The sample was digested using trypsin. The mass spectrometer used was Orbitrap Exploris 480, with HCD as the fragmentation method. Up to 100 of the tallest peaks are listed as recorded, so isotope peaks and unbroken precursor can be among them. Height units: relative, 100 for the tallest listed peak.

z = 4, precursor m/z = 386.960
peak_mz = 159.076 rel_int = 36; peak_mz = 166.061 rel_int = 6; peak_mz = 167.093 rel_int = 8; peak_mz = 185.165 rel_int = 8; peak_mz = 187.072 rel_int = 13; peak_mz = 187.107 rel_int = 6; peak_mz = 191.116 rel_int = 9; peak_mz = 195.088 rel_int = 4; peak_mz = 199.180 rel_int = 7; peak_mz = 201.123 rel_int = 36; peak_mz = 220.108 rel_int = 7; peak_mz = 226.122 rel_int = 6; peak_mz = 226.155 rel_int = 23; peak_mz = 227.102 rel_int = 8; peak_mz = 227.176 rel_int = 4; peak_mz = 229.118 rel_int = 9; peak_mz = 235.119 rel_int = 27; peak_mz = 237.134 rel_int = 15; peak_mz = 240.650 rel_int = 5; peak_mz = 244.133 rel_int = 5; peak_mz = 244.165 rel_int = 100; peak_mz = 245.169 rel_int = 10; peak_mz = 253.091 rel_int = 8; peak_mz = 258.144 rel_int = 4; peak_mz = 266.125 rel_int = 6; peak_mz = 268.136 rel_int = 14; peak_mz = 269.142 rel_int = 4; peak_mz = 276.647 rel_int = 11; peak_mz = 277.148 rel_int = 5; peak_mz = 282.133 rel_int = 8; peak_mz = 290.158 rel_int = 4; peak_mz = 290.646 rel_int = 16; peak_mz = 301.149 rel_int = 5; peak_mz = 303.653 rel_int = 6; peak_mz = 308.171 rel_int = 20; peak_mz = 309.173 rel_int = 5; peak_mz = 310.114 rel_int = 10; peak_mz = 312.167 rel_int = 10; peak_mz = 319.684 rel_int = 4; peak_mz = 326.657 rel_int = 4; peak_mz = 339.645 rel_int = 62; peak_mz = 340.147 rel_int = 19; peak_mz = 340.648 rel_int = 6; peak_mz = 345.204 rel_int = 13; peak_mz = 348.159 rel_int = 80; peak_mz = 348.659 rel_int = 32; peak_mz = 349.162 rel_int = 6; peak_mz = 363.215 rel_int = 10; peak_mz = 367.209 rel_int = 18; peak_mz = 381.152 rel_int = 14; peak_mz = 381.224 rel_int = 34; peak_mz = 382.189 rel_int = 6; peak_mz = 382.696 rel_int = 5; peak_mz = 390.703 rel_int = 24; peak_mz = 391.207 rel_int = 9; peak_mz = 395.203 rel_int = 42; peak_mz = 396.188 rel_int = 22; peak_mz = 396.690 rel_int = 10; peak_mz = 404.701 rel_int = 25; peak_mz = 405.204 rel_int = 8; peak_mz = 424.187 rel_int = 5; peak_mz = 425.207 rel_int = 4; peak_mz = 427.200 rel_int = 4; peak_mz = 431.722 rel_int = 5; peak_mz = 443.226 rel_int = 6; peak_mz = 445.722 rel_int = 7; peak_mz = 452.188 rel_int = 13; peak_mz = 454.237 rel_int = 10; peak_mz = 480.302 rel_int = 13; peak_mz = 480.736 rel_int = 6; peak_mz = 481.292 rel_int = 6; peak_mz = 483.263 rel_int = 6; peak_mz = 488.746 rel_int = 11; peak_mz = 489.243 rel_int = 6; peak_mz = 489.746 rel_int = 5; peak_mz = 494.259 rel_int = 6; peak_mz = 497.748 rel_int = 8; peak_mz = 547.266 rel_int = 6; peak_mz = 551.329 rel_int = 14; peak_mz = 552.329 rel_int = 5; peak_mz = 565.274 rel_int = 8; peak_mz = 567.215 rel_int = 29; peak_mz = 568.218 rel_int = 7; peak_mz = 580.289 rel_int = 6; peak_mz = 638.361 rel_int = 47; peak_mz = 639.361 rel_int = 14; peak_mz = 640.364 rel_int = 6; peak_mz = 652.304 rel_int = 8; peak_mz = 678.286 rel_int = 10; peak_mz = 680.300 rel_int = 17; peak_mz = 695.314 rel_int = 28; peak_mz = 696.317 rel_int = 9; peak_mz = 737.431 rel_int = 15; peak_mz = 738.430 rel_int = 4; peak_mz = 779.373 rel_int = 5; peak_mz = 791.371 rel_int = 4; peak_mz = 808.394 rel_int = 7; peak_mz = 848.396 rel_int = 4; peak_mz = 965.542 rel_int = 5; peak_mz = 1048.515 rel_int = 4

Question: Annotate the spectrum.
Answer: y(2) (244.17), y(3) (381.22), y(3)²⁺ (191.12), y(4)²⁺ (240.65), y(5) (551.33), y(6) (638.36), y(6)²⁺ (319.68), y(7) (737.43), y(9) (965.54), b(2) (244.13), b(5) (443.23), b(6) (580.29), b(6)²⁺ (290.65), b(7) (695.31), b(7)²⁺ (348.16), b(8) (808.39), b(8)²⁺ (404.70), b(9)²⁺ (454.24), b(10)²⁺ (497.75), y(2)-H2O (226.16), y(3)-H2O (363.22), b(2)-H2O (226.12), b(2)-NH3 (227.10), b(6)-NH3²⁺ (282.13), b(7)-NH3 (678.29), b(7)-NH3²⁺ (339.65), b(8)-NH3 (791.37), b(8)-NH3²⁺ (396.19), b(9)-NH3²⁺ (445.72), b(10)-H2O²⁺ (488.75), b(11)-NH3 (1048.52), int SA (159.08), int GH-CO (167.09), int DA (187.07), int VS (187.11), int GH (195.09), int DI-CO (201.12), int DI (229.12), int HP (235.12), int VH (237.13), int HD (253.09), int VSA (258.14), int AGH (266.13), int AVH (308.17), int GHD (310.11), int AGHD (381.15), int SAVH (395.20), y(2) 13C (245.17), int AVH 13C (309.17), b(7)-NH3²⁺ 13C (340.15), b(7)-NH3²⁺ 13C2 (340.65), b(7)²⁺ 13C (348.66), b(7)²⁺ 13C2 (349.16), b(8)-NH3²⁺ 13C (396.69), b(8)²⁺ 13C (405.20), b(10)-H2O²⁺ 13C (489.24), b(10)-H2O²⁺ 13C2 (489.75), y(5) 13C (552.33), y(6) 13C (639.36), y(6) 13C2 (640.36), b(7) 13C (696.32), y(7) 13C (738.43)

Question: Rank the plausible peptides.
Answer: KDAAGHDIVSAVHPK
Assignment confidence: 99%

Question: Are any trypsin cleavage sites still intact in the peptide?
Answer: 1 left uncut: after K1.

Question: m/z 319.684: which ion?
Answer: m/z: 319.684 | Ion: y(6)²⁺ | Description: the last 6 residues (SAVHPK), charge 2+

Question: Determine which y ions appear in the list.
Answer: y2, y3, y4, y5, y6, y7 and y9.

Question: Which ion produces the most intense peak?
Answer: m/z 244.165 is assigned as y(2), that is, the last 2 residues (PK), charge 1+.